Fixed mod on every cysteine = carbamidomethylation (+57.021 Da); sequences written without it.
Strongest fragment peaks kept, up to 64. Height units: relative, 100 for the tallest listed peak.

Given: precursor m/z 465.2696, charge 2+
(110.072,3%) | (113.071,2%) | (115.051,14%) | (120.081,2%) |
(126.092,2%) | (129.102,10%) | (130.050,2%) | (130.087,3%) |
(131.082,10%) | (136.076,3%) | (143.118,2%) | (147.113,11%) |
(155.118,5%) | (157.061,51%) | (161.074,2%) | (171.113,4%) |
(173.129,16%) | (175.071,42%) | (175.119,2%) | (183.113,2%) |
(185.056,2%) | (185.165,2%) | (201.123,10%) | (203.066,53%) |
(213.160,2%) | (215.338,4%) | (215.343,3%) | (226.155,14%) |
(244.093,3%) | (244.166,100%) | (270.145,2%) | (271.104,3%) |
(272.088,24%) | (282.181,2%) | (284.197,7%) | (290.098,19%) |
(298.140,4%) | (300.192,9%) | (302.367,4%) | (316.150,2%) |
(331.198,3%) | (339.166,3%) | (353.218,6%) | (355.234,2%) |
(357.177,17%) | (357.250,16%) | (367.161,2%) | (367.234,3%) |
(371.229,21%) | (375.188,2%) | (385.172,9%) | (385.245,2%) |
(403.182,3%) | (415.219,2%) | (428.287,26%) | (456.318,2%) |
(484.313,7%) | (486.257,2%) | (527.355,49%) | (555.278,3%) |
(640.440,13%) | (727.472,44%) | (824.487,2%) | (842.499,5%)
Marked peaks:
  129.102 y_1-H2O
  130.087 y_1-NH3
  143.118 int. VA-CO
  147.113 y_1
  171.113 int. VA
  173.129 int. SL-CO
  175.071 a_2
  183.113 int. SL-H2O
  185.056 b_2-H2O
  185.165 int. LV-CO
  201.123 int. SL
  203.066 b_2
  213.160 int. LV
  226.155 y_2-H2O
  244.166 y_2
  272.088 b_3-H2O
  282.181 int. ALP
  284.197 int. LVA
  290.098 b_3
  298.140 int. DSL-H2O
  300.192 int. SLV
  316.150 int. DSL
  355.234 y_7-H2O^2+
  357.250 y_3
  371.229 int. SLVA
  375.188 a_4
  385.172 b_4-H2O
  403.182 b_4
  415.219 int. DSLV
  428.287 y_4
  527.355 y_5
  555.278 b_6-H2O
  640.440 y_6
  727.472 y_7
  824.487 y_8-H2O
  842.499 y_8
Possible peptides:
- SDSLVALPK, 0.99
Formula: C41H72N10O14
Mass error: +1.8 ppm
Bonds covered: 8 of 8
Protein's organism: Legionella pneumophila
Precursor neutral mass: 928.525 Da
Stretches of unproven order: none

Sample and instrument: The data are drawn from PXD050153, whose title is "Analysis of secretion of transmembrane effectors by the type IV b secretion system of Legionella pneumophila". The sample was taken from Legionella pneumophila. The proteins underwent trypsin digestion. Spectra were acquired by HCD fragmentation; the instrument was Q Exactive.